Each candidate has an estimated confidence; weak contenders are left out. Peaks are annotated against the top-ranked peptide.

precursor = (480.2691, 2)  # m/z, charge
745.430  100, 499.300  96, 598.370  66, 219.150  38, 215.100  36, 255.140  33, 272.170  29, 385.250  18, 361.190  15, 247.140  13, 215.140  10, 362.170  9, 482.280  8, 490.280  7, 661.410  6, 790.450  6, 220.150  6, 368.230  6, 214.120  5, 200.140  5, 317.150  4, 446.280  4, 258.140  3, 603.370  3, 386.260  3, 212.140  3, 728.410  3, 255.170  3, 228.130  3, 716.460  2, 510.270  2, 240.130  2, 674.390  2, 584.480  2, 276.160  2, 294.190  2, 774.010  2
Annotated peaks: 272.170 [y2]; 385.250 [y3]; 499.300 [y4]; 598.370 [y5]; 745.430 [y6]; 215.100 [b2]; 362.170 [b3]; 255.140 [y2-NH3]; 368.230 [y3-NH3]; 482.280 [y4-NH3]; 728.410 [y6-NH3]
First choice: DVFVNIPR
Match probability: 0.99
Mods: none | Explained intensity: 72% | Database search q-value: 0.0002 | Protein: NADH dehydrogenase [ubiquinone] 1 alpha subcomplex subunit 9, mitochondrial (Ndufa9, Q5BK63) | Protein positions: 143-150 | Species: Rattus norvegicus

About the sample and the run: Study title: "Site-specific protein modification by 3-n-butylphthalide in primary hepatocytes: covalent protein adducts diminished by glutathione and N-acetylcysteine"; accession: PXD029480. Sampled organism(s): Rattus norvegicus. Proteolysis was carried out with trypsin. The spectra were recorded on Q Exactive HF-X.